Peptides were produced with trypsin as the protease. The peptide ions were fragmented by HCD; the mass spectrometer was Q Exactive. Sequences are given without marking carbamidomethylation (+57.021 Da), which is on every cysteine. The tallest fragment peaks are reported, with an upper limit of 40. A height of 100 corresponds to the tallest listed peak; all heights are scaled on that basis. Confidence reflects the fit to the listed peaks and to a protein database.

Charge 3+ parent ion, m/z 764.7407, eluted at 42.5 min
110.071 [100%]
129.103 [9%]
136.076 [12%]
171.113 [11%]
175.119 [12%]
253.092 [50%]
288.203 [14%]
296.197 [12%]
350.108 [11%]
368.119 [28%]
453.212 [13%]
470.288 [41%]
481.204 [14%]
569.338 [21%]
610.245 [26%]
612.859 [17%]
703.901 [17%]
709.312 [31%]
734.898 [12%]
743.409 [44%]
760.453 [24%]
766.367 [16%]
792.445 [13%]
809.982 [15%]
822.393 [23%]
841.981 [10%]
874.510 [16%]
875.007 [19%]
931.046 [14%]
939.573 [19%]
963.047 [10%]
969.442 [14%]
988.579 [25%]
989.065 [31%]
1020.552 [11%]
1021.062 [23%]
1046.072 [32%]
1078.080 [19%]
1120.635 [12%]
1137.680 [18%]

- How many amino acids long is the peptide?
  Number of residues: 20.

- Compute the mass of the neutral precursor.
  The value is 2291.200 Da, the product of (m/z − 1.00728) and 3.

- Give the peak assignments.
  * 110.07 = Imm-H
* 175.12 = y_1
* 253.09 = b_2
* 350.11 = b_3-H2O
* 368.12 = b_3
* 470.29 = y_8++
* 481.20 = b_4
* 569.34 = y_10++
* 610.25 = b_5
* 612.86 = y_11++
* 709.31 = b_6
* 743.41 = precursor-CH4SO+++
* 760.45 = y_14-CH4SO++
* 792.45 = y_14++
* 809.98 = y_15-CH4SO++
* 822.39 = b_7
* 841.98 = y_15++
* 931.05 = y_17-CH4SO++
* 939.57 = y_8
* 963.05 = y_17++
* 969.44 = b_8
* 1020.55 = y_18++
* 1021.06 = y_18++ 13C
* 1046.07 = y_19-CH4SO++
* 1078.08 = y_19++
* 1120.64 = y_10-NH3
* 1137.68 = y_10

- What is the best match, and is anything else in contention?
  - HDDIEVLM(ox)VSPTPTVTIRPR	99%